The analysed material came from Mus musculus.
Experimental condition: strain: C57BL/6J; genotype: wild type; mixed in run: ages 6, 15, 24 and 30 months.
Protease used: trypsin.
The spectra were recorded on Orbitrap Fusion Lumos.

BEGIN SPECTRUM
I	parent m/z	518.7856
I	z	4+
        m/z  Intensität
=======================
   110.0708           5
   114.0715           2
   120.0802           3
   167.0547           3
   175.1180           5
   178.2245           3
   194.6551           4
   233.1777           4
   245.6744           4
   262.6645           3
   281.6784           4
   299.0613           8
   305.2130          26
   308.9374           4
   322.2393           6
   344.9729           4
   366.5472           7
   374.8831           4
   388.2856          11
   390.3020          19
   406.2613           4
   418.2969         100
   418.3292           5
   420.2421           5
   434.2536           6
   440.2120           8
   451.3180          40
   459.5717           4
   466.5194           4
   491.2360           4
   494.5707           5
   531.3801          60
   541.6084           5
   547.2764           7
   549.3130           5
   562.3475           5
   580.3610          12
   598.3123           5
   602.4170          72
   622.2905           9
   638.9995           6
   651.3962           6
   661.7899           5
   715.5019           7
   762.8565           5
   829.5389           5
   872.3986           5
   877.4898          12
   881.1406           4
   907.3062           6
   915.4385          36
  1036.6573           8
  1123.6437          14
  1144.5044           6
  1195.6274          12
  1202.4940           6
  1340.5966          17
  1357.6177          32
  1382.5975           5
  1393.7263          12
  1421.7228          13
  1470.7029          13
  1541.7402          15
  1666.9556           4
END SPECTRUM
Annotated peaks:
mz,ion
451.32,y1
580.36,y2
651.40,y3
877.49,y5
1144.50,y7
622.29,y8^2
1357.62,y9
1470.70,y10
1541.74,y11
418.30,b1
531.38,b2
602.42,b3
715.50,b4
829.54,b5
1195.63,b8
1421.72,b10
562.35,y2-18
281.68,y2-18^2
1340.60,y9-17
762.86,y11-17^2
390.30,a1
1393.73,a10
305.21,whole tag
Call: (+304.21)-IIAINVNDPEAEK(+304.21) with a calcium ion in place of two protons (+37.947 Da); the site is not settled
How sure: 90%
Not ruled out: -